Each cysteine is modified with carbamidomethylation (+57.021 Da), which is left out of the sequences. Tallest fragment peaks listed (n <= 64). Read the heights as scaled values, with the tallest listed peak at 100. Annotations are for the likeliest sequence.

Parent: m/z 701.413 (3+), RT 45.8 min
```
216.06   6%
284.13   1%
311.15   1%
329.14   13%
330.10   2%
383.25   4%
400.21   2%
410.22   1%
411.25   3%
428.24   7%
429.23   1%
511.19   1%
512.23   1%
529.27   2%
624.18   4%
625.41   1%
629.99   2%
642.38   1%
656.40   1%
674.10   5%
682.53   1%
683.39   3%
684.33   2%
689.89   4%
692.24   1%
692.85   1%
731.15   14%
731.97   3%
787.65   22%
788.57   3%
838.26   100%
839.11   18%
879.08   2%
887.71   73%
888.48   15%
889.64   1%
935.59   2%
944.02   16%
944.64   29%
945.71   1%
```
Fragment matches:
b_2 216.06
b_3 329.14
b_4-NH3 411.25
b_4 428.24
b_4 isotope 429.23
y_17+++ 629.99
y_12++ 674.10
y_13++ 731.15
y_14++ 787.65
y_15++ 838.26
y_16++ 887.71
y_17++ 944.02
Ranked matches:
- TNLVTINPSIITLKYGNLK (confidence 90%)
Cleavages seen: 6 of 18
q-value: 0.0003

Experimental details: Conditions of this sample: run type: standard; material: synthetic tryptic peptide pool. Fragmentation: CID; instrument: Orbitrap Fusion ETD. Fragments were measured at unit resolution, so match them within 0.5 m/z. Material: synthetic peptides.